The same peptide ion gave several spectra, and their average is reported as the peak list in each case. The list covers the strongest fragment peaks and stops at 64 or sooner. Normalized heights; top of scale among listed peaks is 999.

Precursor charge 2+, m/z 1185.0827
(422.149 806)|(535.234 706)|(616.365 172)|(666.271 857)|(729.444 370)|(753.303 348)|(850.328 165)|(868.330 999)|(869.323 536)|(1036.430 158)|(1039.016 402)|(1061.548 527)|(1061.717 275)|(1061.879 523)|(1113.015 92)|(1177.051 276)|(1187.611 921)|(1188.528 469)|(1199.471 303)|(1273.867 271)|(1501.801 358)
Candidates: {"YEEIMSDPAYLDNVLLEGAVK": "99%"}
Matched intensity: 65%
Residues whose order the peaks leave open: Y1-E2, P8-A9, L11-V14, L16-K21
Peaks accounted for: 422.149 -> b3; 535.234 -> b4; 616.365 -> y6; 666.271 -> b5; 729.444 -> y7; 753.303 -> b6; 850.328 -> b7-H2O; 868.330 -> b7; 869.323 -> b7 iso1; 1036.430 -> b9; 1039.016 -> y19(2+); 1199.471 -> b10; 1501.801 -> y14

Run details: Sample organism: Zea mays. Fragmentation technique: CID.